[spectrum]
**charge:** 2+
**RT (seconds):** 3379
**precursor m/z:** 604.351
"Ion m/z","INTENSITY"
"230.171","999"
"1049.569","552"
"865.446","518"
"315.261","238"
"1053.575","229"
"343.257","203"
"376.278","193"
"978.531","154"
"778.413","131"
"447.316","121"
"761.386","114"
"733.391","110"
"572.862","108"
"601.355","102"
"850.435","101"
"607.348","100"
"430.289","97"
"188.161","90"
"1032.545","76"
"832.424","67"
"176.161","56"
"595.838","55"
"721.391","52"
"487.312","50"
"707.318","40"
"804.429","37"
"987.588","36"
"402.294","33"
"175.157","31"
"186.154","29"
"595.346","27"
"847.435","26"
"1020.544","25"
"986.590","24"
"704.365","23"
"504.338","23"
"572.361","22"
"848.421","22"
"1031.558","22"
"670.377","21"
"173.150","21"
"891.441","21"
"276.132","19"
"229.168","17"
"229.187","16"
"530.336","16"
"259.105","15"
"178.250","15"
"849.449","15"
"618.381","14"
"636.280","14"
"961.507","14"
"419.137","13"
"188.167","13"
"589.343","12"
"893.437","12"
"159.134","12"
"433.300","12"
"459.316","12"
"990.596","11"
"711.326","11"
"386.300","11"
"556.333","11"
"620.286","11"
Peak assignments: y1 +K[TMT6plex] 376.278, y2 +A 447.316, y3 +C[Carbamidomethyl] 607.348, y4 +N 721.391, y5 +G 778.413, y6 +S 865.446, b1 +[TMT6plex]-I 343.257, b2 +S 430.289, b3 +G 487.312, b4 +N 601.355, b5 +C[Carbamidomethyl] 761.386, b6 +A 832.424, y4-NH3 704.365, y6-H2O 847.435, y6-NH3 848.421, a1 315.261, a2 402.294, a3 459.316, a5 733.391, a6 804.429, parent-H2O++ 595.346, parent-NH3++ 595.838, int SGN 259.105, int SGNC[Carbamidomethyl] 419.137, intact tag 230.171
Possible sequences: {"[TMT6plex]-ISGNC[Carbamidomethyl]AK[TMT6plex]": 0.99}
Chemical formula: C45[13C]8H92N12[15N]2O15S; Theoretical neutral mass: 1206.6796 Da; Share of listed intensity explained: 63%; Bond coverage: 6 of 6; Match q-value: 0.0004; Protein match: Small ribosomal subunit protein bS18 (rpsR, Q24MB9); Location: 47-53; Protein's organism: Desulfitobacterium hafniense; Order not fixed by the main ion series: none

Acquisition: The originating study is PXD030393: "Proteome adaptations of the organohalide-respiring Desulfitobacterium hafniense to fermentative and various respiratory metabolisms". Taxon: Desulfitobacterium hafniense DCB-2. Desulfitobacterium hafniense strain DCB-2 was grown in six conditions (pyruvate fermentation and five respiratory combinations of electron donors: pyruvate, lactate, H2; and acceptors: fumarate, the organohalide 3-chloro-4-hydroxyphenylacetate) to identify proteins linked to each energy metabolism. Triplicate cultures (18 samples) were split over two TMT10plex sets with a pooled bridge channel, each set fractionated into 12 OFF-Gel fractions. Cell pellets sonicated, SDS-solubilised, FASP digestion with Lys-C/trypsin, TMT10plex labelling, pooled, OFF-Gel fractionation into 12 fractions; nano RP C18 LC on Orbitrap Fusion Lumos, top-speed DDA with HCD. Sample details: strain: DCB-2; material: cells; extract: OFF-Gel peptide fraction; fraction: 12. enzyme=trypsin. How were the spectra acquired? On Orbitrap Fusion Lumos, using HCD.